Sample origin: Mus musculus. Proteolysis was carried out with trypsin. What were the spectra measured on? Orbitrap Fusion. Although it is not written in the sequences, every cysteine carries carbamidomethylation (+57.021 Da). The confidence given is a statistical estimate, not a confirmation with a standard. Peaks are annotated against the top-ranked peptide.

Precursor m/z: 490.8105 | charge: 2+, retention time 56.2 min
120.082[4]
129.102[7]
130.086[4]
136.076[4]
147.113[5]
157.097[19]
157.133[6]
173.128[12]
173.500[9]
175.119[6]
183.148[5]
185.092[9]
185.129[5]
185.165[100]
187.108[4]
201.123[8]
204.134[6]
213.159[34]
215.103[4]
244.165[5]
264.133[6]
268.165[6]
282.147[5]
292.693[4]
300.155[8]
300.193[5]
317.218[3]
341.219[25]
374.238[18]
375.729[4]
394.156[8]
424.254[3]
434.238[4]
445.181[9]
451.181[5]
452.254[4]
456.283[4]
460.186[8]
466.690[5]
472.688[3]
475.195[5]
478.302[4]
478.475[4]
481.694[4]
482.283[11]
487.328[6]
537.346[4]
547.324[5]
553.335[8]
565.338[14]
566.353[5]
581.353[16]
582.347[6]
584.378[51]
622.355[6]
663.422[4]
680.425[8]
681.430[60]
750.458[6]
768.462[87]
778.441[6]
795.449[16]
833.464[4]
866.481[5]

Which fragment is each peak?
a2 185.17
y8 768.46
y7 681.43
y6 584.38
b2 213.16
y7^2 341.22
int. SP-28 157.10
y4 374.24
int. IS-28 173.13
int. SP 185.09
int. IS 201.12
y1-18 129.10
y2 204.13
y8-18 750.46
y5 487.33
int. SPP-18 264.13
int. PLG 268.17
y5^2 244.17
int. SPP 282.15
b3 300.19
y1 147.11
y6^2 292.69
y1-17 130.09
int. PPLGL 478.30
y2-17 187.11
y8-18^2 375.73
y3 317.22

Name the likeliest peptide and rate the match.
VISPPLGLGK (99%)

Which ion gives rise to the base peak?
m/z 185.165 is assigned as a2, that is, the first 2 residues (VI), charge 1+, minus CO.

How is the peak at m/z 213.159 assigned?
Ion: b2. m/z: 213.159. Corresponds to the first 2 residues (VI), charge 1+.

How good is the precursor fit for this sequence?
The error is -0.2 ppm relative to the theoretical m/z of 490.8106.